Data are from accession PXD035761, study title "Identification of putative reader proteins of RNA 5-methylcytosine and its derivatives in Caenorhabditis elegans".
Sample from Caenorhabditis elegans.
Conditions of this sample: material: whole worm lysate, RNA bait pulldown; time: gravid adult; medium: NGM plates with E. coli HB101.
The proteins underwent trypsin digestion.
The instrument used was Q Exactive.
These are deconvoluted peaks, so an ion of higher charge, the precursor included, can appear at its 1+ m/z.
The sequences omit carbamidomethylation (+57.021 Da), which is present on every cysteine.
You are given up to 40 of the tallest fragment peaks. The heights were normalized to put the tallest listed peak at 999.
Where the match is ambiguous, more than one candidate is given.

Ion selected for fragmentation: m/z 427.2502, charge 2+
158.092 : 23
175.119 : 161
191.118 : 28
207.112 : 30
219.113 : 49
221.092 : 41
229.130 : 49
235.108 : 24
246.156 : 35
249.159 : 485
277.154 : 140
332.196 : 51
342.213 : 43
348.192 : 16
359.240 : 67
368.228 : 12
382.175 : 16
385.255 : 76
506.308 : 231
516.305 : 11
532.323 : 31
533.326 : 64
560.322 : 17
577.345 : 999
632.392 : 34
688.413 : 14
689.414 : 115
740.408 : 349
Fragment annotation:
ion	m/z
y5	577.345
a2	249.159
y6	740.408
y4	506.308
y1	175.119
b2	277.154
y3	359.240
internal AFL	332.196
y2-NH3	229.130
internal AF	219.113
y3-NH3	342.213
y2	246.156
internal YA-CO	207.112
internal AF-CO	191.118
internal YA	235.108
y1-NH3	158.092
y5-NH3	560.322
b3	348.192
internal YAF	382.175
ID: LYAFLAR
Posterior probability: 0.50
Close rivals: LYAFIAR [0.50]
Measured neutral mass: 852.486 Da